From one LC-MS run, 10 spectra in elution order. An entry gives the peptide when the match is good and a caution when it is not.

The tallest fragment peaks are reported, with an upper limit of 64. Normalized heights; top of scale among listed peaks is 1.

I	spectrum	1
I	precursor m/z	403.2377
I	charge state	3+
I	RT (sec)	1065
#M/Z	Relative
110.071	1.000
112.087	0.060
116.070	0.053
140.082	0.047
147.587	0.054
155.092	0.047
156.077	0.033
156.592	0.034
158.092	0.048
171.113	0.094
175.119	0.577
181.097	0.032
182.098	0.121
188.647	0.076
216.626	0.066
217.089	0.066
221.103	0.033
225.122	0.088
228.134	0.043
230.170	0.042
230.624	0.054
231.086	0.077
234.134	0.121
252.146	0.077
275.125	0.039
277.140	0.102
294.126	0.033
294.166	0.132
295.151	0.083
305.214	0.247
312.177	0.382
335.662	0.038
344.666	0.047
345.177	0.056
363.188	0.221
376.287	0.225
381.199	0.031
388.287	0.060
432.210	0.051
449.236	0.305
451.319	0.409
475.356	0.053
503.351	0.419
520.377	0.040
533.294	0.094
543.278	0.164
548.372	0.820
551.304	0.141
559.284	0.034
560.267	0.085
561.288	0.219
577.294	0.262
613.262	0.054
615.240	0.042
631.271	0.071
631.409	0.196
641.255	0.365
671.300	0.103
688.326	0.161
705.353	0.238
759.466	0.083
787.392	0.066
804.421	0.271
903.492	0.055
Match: (tmtpro)-VVQQHHR - almost certain
Error: +0.5 ppm
Share of listed intensity explained: 55%
Bonds covered: 6 of 6
Identified fragments:
H immonium: 110.07
R-NH3 immonium: 112.09
y2²⁺: 156.59
y1-NH3: 158.09
y1: 175.12
y3²⁺: 225.12
int VQ: 228.13
int HH: 275.13
y2-H2O: 294.17
y2-NH3: 295.15
whole tag: 305.21
y2: 312.18
y5-NH3²⁺: 344.67
a1: 376.29
y3-NH3: 432.21
y3: 449.24
a2: 475.36
b2: 503.35
y4-H2O: 559.28
y4-NH3: 560.27
y4: 577.29
b3: 631.41
y5-NH3: 688.33
y5: 705.35
b4: 759.47
y6-NH3: 787.39
y6: 804.42

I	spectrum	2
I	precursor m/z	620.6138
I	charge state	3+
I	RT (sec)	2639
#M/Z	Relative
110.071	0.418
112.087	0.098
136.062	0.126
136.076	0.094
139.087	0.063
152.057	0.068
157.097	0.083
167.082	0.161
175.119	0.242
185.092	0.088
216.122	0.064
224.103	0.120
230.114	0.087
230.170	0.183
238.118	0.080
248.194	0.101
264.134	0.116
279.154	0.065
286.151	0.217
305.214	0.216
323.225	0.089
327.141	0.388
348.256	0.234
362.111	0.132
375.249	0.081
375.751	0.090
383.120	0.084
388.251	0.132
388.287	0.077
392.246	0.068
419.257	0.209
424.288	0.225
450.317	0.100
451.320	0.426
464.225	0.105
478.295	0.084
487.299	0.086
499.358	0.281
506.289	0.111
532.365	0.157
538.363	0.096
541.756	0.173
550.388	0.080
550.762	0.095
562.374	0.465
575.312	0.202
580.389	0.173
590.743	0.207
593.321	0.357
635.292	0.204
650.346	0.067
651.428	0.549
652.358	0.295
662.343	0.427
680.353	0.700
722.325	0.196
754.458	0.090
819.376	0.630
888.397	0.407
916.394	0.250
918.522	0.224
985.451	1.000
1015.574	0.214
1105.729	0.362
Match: (tmtpro)-NSSSPPS(ph)PSSMNQR - almost certain
Error: -0.5 ppm
Share of listed intensity explained: 48%
Bonds covered: 8 of 13
Identified fragments:
R-NH3 immonium: 112.09
int SP-CO: 157.10
int SP-H2O: 167.08
y1: 175.12
int SP: 185.09
y2-NH3: 286.15
whole tag: 305.21
int PPS(ph): 362.11
b1: 419.26
a2: 478.30
b2: 506.29
y10-H3PO4²⁺: 541.76
b3-H2O: 575.31
y10²⁺: 590.74
b3: 593.32
y5: 635.29
a4: 652.36
b4-H2O: 662.34
b4: 680.35
y6: 722.33
y7: 819.38
y8-H3PO4: 888.40
y9-H3PO4: 985.45

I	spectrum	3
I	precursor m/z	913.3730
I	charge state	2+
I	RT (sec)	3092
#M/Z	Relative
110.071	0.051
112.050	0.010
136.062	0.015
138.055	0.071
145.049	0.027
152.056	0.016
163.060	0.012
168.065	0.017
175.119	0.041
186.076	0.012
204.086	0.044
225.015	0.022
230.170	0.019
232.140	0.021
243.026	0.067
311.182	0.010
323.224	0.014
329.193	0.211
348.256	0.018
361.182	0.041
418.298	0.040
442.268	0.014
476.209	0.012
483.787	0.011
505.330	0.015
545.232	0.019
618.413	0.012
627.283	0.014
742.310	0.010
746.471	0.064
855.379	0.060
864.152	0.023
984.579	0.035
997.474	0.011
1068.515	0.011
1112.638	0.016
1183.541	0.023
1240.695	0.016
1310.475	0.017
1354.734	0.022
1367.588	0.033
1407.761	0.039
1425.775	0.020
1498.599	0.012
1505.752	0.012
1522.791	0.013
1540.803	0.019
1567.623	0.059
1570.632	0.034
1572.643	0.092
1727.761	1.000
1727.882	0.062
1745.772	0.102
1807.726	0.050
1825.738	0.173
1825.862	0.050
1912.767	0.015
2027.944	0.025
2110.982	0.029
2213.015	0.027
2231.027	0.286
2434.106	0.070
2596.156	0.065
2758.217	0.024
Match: (tmtpro)-LC(cam)TC(cam)GTADS(ph)DEGR - highly likely
Error: -1.6 ppm
Share of listed intensity explained: 13%
Bonds covered: 8 of 12
Identified fragments:
y1: 175.12
y2: 232.14
y3: 361.18
b1: 418.30
y4: 476.21
y5-H3PO4: 545.23
b6: 997.47
b7: 1068.52
b8: 1183.54
y12-H3PO4: 1310.48
b10-H3PO4: 1367.59
precursor: 1825.74

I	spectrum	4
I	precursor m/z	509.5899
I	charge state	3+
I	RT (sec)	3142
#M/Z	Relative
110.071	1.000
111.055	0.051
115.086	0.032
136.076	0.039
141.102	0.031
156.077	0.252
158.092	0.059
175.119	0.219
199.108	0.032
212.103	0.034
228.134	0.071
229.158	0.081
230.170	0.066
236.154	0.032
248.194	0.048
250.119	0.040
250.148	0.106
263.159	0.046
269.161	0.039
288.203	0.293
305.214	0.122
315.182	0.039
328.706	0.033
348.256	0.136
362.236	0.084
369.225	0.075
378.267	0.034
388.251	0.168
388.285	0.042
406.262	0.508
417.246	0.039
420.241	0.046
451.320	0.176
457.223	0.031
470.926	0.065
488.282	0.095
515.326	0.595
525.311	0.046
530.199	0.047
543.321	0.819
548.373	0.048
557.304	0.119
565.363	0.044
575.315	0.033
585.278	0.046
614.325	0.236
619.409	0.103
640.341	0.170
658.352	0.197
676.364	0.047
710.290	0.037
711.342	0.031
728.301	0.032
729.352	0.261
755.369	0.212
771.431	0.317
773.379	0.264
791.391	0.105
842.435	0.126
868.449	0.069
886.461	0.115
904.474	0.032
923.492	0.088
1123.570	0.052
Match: (tmtpro)-THLDT(ph)SAELR - about even; else (tmtpro)-THLDTS(ph)AELR - about even
Same sequence; the site is what is uncertain.
Identified fragments under the best match:
H immonium: 110.07
y1-NH3: 158.09
y1: 175.12
b2-H2O²⁺: 263.16
y2: 288.20
whole tag: 305.21
b3²⁺: 328.71
a1: 378.27
b1: 406.26
y3: 417.25
y4: 488.28
a2: 515.33
b2-H2O: 525.31
b2: 543.32
y5-H2O: 557.30
y5: 575.32
y6-H3PO4: 658.35
b4: 771.43
y7-H3PO4: 773.38
y8-H3PO4: 886.46

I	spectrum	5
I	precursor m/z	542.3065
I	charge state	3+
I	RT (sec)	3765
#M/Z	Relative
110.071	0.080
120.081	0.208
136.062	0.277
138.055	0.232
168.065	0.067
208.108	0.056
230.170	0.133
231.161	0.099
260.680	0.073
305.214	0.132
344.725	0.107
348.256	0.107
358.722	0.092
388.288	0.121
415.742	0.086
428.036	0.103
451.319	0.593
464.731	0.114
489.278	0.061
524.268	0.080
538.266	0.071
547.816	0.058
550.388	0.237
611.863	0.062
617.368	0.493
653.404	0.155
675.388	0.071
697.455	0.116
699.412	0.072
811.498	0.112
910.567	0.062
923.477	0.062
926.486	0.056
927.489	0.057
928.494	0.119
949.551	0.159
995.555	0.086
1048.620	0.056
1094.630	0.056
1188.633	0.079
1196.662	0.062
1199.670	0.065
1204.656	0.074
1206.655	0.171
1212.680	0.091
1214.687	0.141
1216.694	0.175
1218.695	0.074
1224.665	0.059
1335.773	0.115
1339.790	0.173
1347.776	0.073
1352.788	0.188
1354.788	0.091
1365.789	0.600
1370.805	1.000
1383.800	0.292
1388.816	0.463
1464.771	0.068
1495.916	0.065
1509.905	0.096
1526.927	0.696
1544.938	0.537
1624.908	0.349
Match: (tmtpro)-RSS(ph)VNFVK(tmtpro) - more likely than not; else (tmtpro)-RS(ph)SVNFVK(tmtpro) - less likely
Same sequence; the site is what is uncertain.
Identified fragments under the best match:
F immonium: 120.08
b1²⁺: 231.16
whole tag: 305.21
b4-H3PO4²⁺: 358.72
b5-H3PO4²⁺: 415.74
y1: 451.32
b5²⁺: 464.73
b6-H3PO4²⁺: 489.28
b6²⁺: 538.27
y2: 550.39
b3-H3PO4: 617.37
y3: 697.46
y4: 811.50
y5: 910.57
precursor: 1624.91

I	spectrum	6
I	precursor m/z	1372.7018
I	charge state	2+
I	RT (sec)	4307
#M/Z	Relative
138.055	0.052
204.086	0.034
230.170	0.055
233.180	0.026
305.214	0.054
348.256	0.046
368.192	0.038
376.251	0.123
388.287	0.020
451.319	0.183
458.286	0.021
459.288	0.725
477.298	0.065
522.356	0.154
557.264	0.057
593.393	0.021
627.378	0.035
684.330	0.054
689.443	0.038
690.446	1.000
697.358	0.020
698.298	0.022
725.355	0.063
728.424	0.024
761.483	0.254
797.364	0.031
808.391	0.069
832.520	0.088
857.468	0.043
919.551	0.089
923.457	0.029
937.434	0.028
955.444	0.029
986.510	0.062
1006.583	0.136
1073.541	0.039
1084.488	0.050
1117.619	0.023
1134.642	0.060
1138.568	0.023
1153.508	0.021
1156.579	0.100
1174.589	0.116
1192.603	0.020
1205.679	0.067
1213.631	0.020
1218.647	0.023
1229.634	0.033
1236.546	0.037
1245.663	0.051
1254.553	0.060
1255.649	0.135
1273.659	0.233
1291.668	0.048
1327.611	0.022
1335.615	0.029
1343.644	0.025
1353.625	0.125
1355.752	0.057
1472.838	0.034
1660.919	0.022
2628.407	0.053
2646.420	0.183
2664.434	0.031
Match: (tmtpro)-AT(ph)PATEESTVPAAQSSAAPAAK(tmtpro) - almost certain
Error: -1.3 ppm
Share of listed intensity explained: 77%
Bonds covered: 16 of 21
Identified fragments:
whole tag: 305.21
a1: 348.26
int PAAQ: 368.19
b1: 376.25
y1: 451.32
b2-H3PO4: 459.29
y2: 522.36
b2: 557.26
y3: 593.39
b4-H3PO4: 627.38
y4: 690.45
a4: 697.36
b4: 725.36
b5-H3PO4: 728.42
y5: 761.48
b5-H2O: 808.39
y6: 832.52
b6-H3PO4: 857.47
y7: 919.55
b6-H2O: 937.43
b6: 955.44
b7-H3PO4: 986.51
y8: 1006.58
b8-H3PO4: 1073.54
b7: 1084.49
y9-NH3: 1117.62
y9: 1134.64
b8-H2O: 1153.51
b9-H3PO4: 1174.59
y10: 1205.68
b9-H2O: 1254.55
b10-H3PO4: 1273.66
b10-H2O: 1353.63
y12-H2O: 1355.75
y13: 1472.84
y15: 1660.92

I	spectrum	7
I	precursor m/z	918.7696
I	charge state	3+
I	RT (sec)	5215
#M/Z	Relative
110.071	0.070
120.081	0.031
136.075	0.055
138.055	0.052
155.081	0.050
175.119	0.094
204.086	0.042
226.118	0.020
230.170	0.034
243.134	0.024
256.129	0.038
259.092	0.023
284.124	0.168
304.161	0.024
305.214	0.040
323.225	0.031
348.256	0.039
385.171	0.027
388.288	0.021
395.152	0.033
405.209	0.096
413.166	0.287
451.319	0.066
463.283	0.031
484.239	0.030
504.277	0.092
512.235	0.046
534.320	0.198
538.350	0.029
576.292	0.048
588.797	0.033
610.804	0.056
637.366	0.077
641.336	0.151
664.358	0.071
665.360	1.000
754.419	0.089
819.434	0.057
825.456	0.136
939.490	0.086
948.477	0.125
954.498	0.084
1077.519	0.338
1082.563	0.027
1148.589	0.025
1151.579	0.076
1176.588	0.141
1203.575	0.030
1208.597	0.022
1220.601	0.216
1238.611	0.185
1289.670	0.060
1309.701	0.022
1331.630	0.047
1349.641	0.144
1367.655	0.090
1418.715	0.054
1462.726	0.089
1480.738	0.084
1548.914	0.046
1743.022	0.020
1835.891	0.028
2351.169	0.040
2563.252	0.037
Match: (tmtpro)-GTAMPGEEVLESS(ph)QEALHVTER - almost certain
Error: -1.2 ppm
Share of listed intensity explained: 73%
Bonds covered: 18 of 21
Identified fragments:
H immonium: 110.07
int PG: 155.08
y1: 175.12
int LE: 243.13
int EE: 259.09
int PGE: 284.12
y2: 304.16
whole tag: 305.21
y3: 405.21
int PGEE: 413.17
b2: 463.28
y4: 504.28
int PGEEV: 512.24
b3: 534.32
y10-H3PO4²⁺: 576.29
a4: 637.37
y5: 641.34
b4: 665.36
y6: 754.42
b6: 819.43
y7: 825.46
b7: 948.48
y8: 954.50
b8: 1077.52
y9: 1082.56
a9: 1148.59
y10-H3PO4: 1151.58
b9: 1176.59
y11-H3PO4: 1238.61
b10: 1289.67
y12-H3PO4: 1367.66
b11: 1418.72
y13-H3PO4: 1480.74

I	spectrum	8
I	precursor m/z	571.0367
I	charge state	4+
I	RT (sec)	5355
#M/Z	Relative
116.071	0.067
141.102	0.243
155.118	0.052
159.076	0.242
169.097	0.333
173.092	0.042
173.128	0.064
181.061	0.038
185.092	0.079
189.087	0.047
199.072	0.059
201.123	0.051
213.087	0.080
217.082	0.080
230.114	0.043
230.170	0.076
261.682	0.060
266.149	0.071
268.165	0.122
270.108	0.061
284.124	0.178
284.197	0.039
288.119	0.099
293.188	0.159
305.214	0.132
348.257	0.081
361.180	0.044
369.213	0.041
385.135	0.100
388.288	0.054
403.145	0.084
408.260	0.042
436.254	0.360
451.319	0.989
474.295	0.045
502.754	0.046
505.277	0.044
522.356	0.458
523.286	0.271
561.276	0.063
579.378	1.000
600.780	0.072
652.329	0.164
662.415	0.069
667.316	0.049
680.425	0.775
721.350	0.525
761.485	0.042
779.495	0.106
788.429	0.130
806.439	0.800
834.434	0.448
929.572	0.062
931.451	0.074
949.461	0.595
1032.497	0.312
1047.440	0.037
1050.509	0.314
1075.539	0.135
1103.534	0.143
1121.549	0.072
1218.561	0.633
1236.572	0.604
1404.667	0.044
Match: (tmtpro)-MSES(ph)LDTADPAVTGAK(tmtpro) - almost certain
Error: -1.3 ppm
Share of listed intensity explained: 74%
Bonds covered: 10 of 15
Identified fragments:
int PA-CO: 141.10
int TG: 159.08
int PA: 169.10
int TA: 173.09
int VT-CO: 173.13
int DP-CO: 185.09
int SE-CO: 189.09
int SE-H2O: 199.07
int VT: 201.12
int DP: 213.09
int SE: 217.08
int TGA: 230.11
y2²⁺: 261.68
int PAV: 268.17
int DTA-H2O: 270.11
int ADP: 284.12
int DTA: 288.12
whole tag: 305.21
int PAVT: 369.21
int DTAD: 403.15
a1: 408.26
b1: 436.25
y1: 451.32
y7²⁺: 474.30
b2-H2O: 505.28
y2: 522.36
b2: 523.29
y3: 579.38
b3: 652.33
y4-H2O: 662.42
y4: 680.43
b4-H3PO4: 721.35
y5-H2O: 761.49
y5: 779.50
b5-H3PO4: 834.43
y7-H2O: 929.57
b6-H3PO4: 949.46
b6: 1047.44
b7-H3PO4: 1050.51
b8-H3PO4: 1121.55
b9-H3PO4: 1236.57
b11-H3PO4: 1404.67

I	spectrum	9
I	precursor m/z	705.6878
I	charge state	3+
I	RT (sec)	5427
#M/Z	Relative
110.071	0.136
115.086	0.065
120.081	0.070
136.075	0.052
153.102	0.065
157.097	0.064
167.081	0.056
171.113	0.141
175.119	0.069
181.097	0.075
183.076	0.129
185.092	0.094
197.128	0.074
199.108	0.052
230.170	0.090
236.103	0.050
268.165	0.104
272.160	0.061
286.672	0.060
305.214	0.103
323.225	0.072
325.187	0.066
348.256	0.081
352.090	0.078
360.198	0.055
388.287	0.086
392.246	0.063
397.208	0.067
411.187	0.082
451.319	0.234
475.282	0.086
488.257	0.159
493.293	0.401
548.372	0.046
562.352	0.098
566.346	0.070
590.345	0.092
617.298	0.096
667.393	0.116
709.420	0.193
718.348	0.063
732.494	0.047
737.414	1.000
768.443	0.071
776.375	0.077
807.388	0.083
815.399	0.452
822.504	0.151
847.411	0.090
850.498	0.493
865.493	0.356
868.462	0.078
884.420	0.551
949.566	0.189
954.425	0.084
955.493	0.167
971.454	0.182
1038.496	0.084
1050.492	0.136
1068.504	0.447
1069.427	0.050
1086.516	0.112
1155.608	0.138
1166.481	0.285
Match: (tmtpro)-STPFIVPSS(ph)PTEQGQR - highly likely
Error: +2.2 ppm
Share of listed intensity explained: 65%
Bonds covered: 13 of 15
Identified fragments:
F immonium: 120.08
int PS-CO: 157.10
int PS-H2O: 167.08
int TP-CO: 171.11
y1: 175.12
int TP-H2O: 181.10
int PS: 185.09
int VP: 197.13
int TP: 199.11
whole tag: 305.21
int PSS(ph): 352.09
y3: 360.20
b1: 392.25
b2-H2O: 475.28
y4: 488.26
b2: 493.29
a3: 562.35
b3: 590.35
y5: 617.30
a4: 709.42
y6: 718.35
b4: 737.41
y7: 815.40
a5: 822.50
b5: 850.50
y8-H3PO4: 884.42
b6: 949.57
y9-H3PO4: 971.45
y10-H3PO4: 1068.50
y9: 1069.43
y10: 1166.48

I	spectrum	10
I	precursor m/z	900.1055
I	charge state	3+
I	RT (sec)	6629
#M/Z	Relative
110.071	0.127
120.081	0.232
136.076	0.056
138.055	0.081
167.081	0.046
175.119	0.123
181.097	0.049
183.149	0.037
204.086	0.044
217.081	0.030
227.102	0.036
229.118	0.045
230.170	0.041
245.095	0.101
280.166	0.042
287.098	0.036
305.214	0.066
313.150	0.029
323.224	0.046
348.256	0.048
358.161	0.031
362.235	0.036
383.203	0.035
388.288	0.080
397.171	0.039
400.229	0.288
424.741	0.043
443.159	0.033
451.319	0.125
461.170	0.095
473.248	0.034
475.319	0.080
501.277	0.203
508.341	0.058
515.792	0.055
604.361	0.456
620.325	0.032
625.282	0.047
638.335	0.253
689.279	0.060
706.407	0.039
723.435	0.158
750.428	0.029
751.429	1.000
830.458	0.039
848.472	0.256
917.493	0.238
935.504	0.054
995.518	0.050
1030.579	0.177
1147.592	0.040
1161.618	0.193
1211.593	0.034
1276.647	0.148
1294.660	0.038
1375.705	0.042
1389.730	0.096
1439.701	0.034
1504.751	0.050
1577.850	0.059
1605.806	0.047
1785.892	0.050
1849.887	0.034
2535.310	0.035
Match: (tmtpro)-GLEFPM(ox)TDLDMLS(ph)PIHTPQR - almost certain
Error: +2.9 ppm
Share of listed intensity explained: 74%
Bonds covered: 12 of 19
Identified fragments:
H immonium: 110.07
F immonium: 120.08
y1: 175.12
int TD: 217.08
int DL: 229.12
int PM(ox): 245.10
whole tag: 305.21
b1: 362.24
y3-NH3: 383.20
y3: 400.23
y7²⁺: 424.74
int PM(ox)TD: 461.17
b2: 475.32
y4: 501.28
y9-H3PO4²⁺: 515.79
b3: 604.36
y5-H2O: 620.33
y5: 638.34
int PM(ox)TDLD: 689.28
a4: 723.44
b4: 751.43
y8-H3PO4: 917.49
b6: 995.52
y9-H3PO4: 1030.58
b8-CH4SO: 1147.59
y10-H3PO4: 1161.62
b8: 1211.59
y11-H3PO4: 1276.65
b10-CH4SO: 1375.71
y12-H3PO4: 1389.73
b10: 1439.70
y13-H3PO4: 1504.75
y14-H3PO4: 1605.81
b14-H3PO4: 1849.89

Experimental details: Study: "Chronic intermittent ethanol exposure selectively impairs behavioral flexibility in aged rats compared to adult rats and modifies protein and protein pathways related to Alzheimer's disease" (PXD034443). Species of origin: Rattus norvegicus. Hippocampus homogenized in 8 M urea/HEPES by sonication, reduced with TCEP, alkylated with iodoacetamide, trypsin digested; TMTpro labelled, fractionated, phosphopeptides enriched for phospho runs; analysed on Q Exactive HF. Conditions of this sample: material: hippocampus; time: aged (70 weeks old at start); extract: phosphopeptide enrichment; tmt mix: ethanol gavage and water gavage rats; fraction: 4. The peptides come from proteins digested with trypsin. Recorded on Q Exactive HF.